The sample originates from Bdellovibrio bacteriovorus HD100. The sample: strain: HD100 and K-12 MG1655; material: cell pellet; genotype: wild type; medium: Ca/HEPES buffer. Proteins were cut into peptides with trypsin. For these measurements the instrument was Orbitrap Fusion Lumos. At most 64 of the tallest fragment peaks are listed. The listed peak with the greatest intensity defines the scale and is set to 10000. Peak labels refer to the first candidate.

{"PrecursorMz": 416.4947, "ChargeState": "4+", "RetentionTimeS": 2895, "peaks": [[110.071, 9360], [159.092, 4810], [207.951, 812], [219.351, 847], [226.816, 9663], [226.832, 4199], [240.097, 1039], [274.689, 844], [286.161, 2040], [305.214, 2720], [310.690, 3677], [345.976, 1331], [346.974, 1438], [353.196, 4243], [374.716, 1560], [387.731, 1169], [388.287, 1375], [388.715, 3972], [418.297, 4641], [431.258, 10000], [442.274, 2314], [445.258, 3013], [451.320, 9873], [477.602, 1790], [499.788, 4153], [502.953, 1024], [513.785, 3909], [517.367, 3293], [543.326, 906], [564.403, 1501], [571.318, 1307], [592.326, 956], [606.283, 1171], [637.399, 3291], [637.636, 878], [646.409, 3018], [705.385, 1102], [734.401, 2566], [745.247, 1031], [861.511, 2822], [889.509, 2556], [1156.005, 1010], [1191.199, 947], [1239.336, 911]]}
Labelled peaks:
m/z 110.071: imm(H)
m/z 159.092: imm(W)
m/z 305.214: intact tag
m/z 310.690: y2-17^2
m/z 353.196: b3^2
m/z 387.731: y3^2
m/z 388.715: b4^2
m/z 445.258: b5^2
m/z 451.320: y1
m/z 513.785: b6^2
m/z 637.399: y2
m/z 705.385: b3
m/z 861.511: a5
m/z 889.509: b5
Peptide matches:
  (tmtpro)-RDEAIHWK(tmtpro)	very strong
PTMs: a TMTpro tag on the N-terminus and a TMTpro tag on K8
Calculated mass: 1661.9499 Da
Precursor mass error: -0.1 ppm
Bonds covered: 5 of 7
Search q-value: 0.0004
From protein: Sulfatase N-terminal domain-containing protein (Bd0476, Q6MQJ0)
Position in protein: 272-279
Neutral mass: 1661.950 Da
Residues the ladder does not order: R1-E3